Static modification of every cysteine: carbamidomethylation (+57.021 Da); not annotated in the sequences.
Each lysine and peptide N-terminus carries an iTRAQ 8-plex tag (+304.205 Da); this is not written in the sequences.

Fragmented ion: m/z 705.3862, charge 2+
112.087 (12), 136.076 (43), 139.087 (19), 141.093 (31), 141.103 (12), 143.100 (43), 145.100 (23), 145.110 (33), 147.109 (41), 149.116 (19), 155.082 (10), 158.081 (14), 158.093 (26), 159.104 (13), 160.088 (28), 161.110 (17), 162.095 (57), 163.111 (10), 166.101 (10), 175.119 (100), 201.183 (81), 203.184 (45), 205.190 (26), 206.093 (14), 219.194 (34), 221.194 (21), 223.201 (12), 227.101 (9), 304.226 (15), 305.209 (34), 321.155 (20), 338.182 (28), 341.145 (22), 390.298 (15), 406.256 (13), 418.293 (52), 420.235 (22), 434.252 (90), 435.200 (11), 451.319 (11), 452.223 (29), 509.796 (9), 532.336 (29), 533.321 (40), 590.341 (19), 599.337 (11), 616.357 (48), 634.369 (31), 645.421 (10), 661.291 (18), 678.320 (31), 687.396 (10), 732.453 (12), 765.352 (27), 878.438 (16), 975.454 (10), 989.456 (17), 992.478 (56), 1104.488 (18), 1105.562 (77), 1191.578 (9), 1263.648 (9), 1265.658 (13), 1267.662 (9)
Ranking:
- INLSPENYR (0.99)
Modifications: only the fixed ones | Molecular formula: C55[13C]7H100N17[15N]O19 | Monoisotopic mass: 1408.7617 Da | Cleavages seen: 7 of 8 | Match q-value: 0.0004 | From protein: Uncharacterized protein (MAE_04500, B0JNA8) | Taxon: Microcystis aeruginosa
Annotation:
y1 175.119
y2 338.182
y3 452.223
y5 678.320
y6 765.352
y7 878.438
y8 992.478
b1 418.293
b2 532.336
b3 645.421
b4 732.453
y1-NH3 158.093
y2-NH3 321.155
y3-NH3 435.200
y5-NH3 661.291
y8-NH3 975.454
a1 390.298
PEN internal 341.145
Imm-R-NH3 112.087
Imm-Y 136.076

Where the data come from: Species sampled: Microcystis aeruginosa. Sample conditions: strain: FACHB-905; material: cells; medium: BG-11 with varied phosphorus; time: 7 days; mixed conditions: phosphorus 5.4 mg/L (2 replicates), 0.054 mg/L (3 replicates), 0 mg/L (3 replicates); fraction: SCX fraction 5. Peptides were generated by digestion with trypsin. Fragment spectra were generated by HCD and measured on Q Exactive HF.